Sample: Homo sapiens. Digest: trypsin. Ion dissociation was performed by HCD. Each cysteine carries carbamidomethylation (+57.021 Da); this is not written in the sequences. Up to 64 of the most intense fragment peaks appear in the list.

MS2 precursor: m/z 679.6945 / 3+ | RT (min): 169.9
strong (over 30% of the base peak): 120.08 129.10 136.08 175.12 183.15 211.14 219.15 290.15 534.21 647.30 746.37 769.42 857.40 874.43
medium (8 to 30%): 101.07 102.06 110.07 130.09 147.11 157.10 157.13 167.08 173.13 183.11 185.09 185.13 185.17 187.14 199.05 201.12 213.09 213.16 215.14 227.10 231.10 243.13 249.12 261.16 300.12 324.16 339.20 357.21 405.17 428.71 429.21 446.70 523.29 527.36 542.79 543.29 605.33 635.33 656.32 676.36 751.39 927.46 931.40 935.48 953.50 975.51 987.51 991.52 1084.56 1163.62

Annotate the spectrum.
101.07 is Imm-Q; 102.06 is Imm-E; 157.10 is internal PS-CO; 167.08 is internal PS-H2O; 173.13 is internal SI-CO; 175.12 is y1; 183.11 is internal SI-H2O; 183.15 is internal IP-CO; 185.09 is internal PS; 185.17 is internal VI-CO; 201.12 is internal SI; 211.14 is internal IP; 213.09 is internal DP; 213.16 is internal VI; 215.14 is internal IE-CO; 243.13 is internal IE; 290.15 is y2; 300.12 is internal PDS; 324.16 is y5 2+; 339.20 is b3-H2O; 357.21 is b3; 405.17 is y3; 428.71 is y7-H2O 2+; 523.29 is internal PSPIQ; 534.21 is y4; 542.79 is y9 2+; 543.29 is y9 2+ M+1; 647.30 is y5; 746.37 is y6; 751.39 is b7-H2O; 769.42 is b7; 857.40 is y7-NH3; 874.43 is y7; 935.48 is b9-H2O; 953.50 is b9; 987.51 is y8; 1084.56 is y9

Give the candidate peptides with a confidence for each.
  KLDPDSIPSPIQVIEN(+0.98)DR (confidence 99%)

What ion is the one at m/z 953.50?
m/z 953.50 is b9: the first 9 residues (KLDPDSIPS), charge 1+.

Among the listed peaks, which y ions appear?
y1, y2, y3, y4, y5, y6, y7, y8 and y9.